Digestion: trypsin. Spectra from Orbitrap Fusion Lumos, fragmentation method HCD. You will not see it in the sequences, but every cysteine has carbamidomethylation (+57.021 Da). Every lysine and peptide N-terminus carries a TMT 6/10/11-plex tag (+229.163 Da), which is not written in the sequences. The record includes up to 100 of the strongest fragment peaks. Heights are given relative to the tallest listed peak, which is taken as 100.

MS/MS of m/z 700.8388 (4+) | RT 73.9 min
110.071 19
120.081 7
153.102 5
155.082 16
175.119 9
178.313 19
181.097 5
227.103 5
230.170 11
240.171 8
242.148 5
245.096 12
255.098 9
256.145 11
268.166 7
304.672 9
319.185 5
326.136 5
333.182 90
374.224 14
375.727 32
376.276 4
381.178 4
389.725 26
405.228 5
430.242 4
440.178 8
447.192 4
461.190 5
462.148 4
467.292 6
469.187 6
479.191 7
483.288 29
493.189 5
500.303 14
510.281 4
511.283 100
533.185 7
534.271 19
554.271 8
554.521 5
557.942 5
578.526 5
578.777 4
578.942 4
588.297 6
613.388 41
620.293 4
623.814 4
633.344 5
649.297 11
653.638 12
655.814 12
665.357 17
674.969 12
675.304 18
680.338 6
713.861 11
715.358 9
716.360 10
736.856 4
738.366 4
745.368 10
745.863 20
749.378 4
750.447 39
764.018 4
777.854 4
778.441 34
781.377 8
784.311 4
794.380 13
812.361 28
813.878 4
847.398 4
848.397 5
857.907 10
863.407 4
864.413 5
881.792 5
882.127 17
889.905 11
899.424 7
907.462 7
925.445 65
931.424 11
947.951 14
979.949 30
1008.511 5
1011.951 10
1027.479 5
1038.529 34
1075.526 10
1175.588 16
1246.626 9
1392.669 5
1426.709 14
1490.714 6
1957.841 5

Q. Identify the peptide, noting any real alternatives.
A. SGHPGLPM(ox)GCAPM(ox)AHILYDEVMR
Reliability: 99%

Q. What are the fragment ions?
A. {"b3": 511.283, "b5 2+": 333.182, "y7": 925.445, "a6": 750.447, "b6": 778.441, "y8": 1038.529, "y17-CH4SO 2+": 979.949, "a3": 483.288, "y6": 812.361, "b6 2+": 389.725, "y12 2+": 745.863, "imm(H)": 110.071, "y4": 534.271, "y17 3+ isotope": 675.304, "b5": 665.357, "int PG": 155.082, "y9": 1175.588, "y12-CH4SO": 1426.709, "b2": 374.224, "int PM(ox)": 245.096, "b11 2+": 655.814, "y17 3+": 674.969, "y5": 649.297, "y15 2+": 889.905, "y12-CH4SO 2+": 713.861, "b3 2+": 256.145, "whole tag": 230.170, "y15-CH4SO 2+": 857.907, "y17 2+": 1011.951, "y1": 175.119, "y10": 1246.626, "b4 2+": 304.672, "y13 2+": 781.377, "int PM(ox)GCA": 533.185, "int PGL": 268.166, "y12": 1490.714, "y9 2+": 588.297, "y3": 405.228, "b10 2+": 620.293, "y12-H2O 2+": 736.856, "b13 2+": 777.854, "y13-CH4SO 2+": 749.378, "y10 2+": 623.814, "int PM(ox)GC": 462.148, "y20 3+": 764.018}

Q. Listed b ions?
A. b2, b3, b4, b5, b6, b10, b11 and b13.

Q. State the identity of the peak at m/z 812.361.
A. m/z 812.361 represents y6, namely the last 6 residues (YDEVMR), charge 1+.